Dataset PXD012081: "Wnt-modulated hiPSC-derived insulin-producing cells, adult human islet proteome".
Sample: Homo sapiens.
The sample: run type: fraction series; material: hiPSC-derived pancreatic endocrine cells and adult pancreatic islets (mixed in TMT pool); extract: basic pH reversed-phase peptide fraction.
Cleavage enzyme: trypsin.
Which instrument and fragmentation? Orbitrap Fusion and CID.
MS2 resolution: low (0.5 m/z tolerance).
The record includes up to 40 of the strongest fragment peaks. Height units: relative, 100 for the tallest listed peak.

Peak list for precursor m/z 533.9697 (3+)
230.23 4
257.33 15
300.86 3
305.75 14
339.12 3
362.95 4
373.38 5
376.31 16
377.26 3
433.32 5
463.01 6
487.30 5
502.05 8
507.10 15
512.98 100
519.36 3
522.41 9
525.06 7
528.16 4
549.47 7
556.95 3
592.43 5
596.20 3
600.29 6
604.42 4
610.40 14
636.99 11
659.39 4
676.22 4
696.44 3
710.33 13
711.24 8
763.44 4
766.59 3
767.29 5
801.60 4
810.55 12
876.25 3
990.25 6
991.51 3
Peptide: [+229.1629]-AVM[+15.9949]ESINPHK[+229.1629] (99%)
Modified residues: a TMT 6/10/11-plex tag on the N-terminus, oxidation on M3 and a TMT 6/10/11-plex tag on K10
Formula: C64[13C]8H120N16[15N]2O20S
Calculated mass: 1598.8856 Da
Mass error: +1.0 ppm
From protein: Elongator complex protein 1 (ELP1, O95163)
Species: Homo sapiens
Observed mass: 1598.887 Da
Assignments:
230.23 4 ?
257.33 15 y2^2+
300.86 3 ?
305.75 14 y3^2+
339.12 3 ?
362.95 4 ?
373.38 5 ?
376.31 16 y1
377.26 3 y1 13C
433.32 5 ?
463.01 6 ?
487.30 5 ?
502.05 8 ?
507.10 15 ?
512.98 100 y2
519.36 3 ?
522.41 9 ?
525.06 7 ?
528.16 4 ?
549.47 7 ?
556.95 3 ?
592.43 5 ?
596.20 3 ?
600.29 6 ?
604.42 4 ?
610.40 14 y3
636.99 11 ?
659.39 4 ?
676.22 4 b4
696.44 3 ?
710.33 13 ?
711.24 8 ?
763.44 4 b5
766.59 3 ?
767.29 5 ?
801.60 4 ?
810.55 12 ?
876.25 3 b6
990.25 6 b7
991.51 3 ?